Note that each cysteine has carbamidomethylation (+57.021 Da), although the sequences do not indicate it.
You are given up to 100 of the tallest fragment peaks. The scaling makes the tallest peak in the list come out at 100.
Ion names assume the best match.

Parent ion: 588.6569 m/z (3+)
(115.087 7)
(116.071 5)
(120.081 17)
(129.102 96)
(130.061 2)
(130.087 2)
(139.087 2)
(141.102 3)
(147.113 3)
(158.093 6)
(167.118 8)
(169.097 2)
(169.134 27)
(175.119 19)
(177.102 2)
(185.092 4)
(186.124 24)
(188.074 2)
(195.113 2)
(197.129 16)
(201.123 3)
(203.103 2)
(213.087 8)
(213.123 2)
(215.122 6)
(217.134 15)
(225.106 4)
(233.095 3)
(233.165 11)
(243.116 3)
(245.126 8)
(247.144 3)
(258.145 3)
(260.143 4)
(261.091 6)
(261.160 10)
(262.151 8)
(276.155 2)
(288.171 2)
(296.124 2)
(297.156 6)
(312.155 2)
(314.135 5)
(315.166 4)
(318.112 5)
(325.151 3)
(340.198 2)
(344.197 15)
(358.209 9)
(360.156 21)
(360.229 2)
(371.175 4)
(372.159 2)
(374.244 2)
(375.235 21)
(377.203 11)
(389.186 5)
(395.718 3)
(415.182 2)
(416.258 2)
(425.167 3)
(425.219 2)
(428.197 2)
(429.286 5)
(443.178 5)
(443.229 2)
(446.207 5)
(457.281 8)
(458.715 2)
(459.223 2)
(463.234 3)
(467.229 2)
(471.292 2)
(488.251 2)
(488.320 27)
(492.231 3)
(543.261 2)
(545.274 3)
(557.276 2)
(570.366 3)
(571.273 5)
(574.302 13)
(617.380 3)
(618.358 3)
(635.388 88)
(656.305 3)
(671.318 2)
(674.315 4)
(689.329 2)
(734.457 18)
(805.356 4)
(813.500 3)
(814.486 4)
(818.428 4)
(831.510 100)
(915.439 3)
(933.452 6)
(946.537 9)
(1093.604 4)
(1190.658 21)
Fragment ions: immonium F (120.081) | y1-NH3+ (158.093) | internal PV-CO (169.134) | y1+ (175.119) | internal DP-CO (185.092) | internal GK (186.124) | internal PV (197.129) | internal LS (201.123) | internal DP (213.087) | internal ME-CO (233.095) | internal FI-CO (233.165) | b2-NH3+ (243.116) | y2-NH3+ (245.126) | internal VF (247.144) | b2+ (260.143) | internal ME (261.091) | internal FI (261.160) | y2+ (262.151) | internal EGK-H2O (297.156) | internal DPV (312.155) | internal EGK (315.166) | internal MEG (318.112) | internal PVF (344.197) | y3-NH3+ (358.209) | internal PFD (360.156) | internal VFI (360.229) | b3-H2O+ (371.175) | b3-NH3+ (372.159) | internal FIL (374.244) | y3+ (375.235) | b3+ (389.186) | y7++ (416.258) | b4-H2O+ (428.197) | b4+ (446.207) | internal PVFI (457.281) | b8-NH3++ (458.715) | internal FDPV (459.223) | b8++ (467.229) | y4-NH3+ (471.292) | internal KPFD (488.251) | y4+ (488.320) | b5-NH3+ (557.276) | internal PVFIL (570.366) | b5+ (574.302) | y5-H2O+ (617.380) | y5-NH3+ (618.358) | y5+ (635.388) | y6+ (734.457) | y7-H2O+ (813.500) | y7-NH3+ (814.486) | b7+ (818.428) | y7+ (831.510) | b8-H2O+ (915.439) | b8+ (933.452) | y8+ (946.537) | y9+ (1093.604) | y10+ (1190.658)
Assignment: KMEGKPFDPVFILSR
Assignment confidence: confident
Lower-ranked matches: none in contention
PTMs: none
Chemical formula: C82H130N20O21S
Calculated monoisotopic mass: 1762.9440 Da
Intensity explained: 71%
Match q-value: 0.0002
Protein's organism: Mus musculus
Stretches of unproven order: K1-M2

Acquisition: Organism(s): Mus musculus. Sample details: strain: C57BL/6J; material: isolated lung alveolar type 2 cells; genotype: Sftpc I73T knock-in (I73T/CreERT). The protease used was trypsin. Spectra were acquired by HCD fragmentation; the instrument was Q Exactive HF.